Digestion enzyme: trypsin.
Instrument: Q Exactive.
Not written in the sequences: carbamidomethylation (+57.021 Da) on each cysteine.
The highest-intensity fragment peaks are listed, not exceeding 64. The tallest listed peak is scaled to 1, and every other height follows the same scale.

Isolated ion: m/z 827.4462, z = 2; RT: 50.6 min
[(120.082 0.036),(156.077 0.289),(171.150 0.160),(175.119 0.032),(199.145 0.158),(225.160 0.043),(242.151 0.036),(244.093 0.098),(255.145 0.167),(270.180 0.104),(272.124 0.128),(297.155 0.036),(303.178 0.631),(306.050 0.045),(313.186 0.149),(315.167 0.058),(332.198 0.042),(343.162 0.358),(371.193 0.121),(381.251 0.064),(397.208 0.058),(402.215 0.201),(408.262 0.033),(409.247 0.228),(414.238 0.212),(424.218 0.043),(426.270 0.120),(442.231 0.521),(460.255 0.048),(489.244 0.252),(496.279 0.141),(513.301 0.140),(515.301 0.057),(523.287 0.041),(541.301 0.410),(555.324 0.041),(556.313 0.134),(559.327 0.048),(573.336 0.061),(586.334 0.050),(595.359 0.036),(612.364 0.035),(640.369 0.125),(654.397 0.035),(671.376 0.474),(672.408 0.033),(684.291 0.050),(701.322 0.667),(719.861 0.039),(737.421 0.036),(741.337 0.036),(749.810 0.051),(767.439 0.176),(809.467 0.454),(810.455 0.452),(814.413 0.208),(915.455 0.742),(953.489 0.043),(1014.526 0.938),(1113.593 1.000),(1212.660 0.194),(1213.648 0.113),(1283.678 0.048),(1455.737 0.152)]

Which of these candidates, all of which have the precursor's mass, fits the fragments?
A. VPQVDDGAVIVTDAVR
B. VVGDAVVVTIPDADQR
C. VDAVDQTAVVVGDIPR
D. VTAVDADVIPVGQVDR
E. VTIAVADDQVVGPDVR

B, i.e. VVGDAVVVTIPDADQR.

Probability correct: 0.99
Ion assignments:
- a2, 171.150
- y1, 175.119
- b2, 199.145
- int DQ, 244.093
- int AVV, 270.180
- int VGD, 272.124
- y2, 303.178
- int VGDA, 343.162
- b4, 371.193
- int IPDA, 397.208
- a5, 414.238
- b5-H2O, 424.218
- b5, 442.231
- y4, 489.244
- a6, 513.301
- b6-H2O, 523.287
- b6, 541.301
- b7, 640.369
- y6-NH3, 684.291
- y6, 701.322
- y14-NH3 2+, 719.861
- y7, 814.413
- y8, 915.455
- y9, 1014.526
- y10, 1113.593
- y11, 1212.660
- y14, 1455.737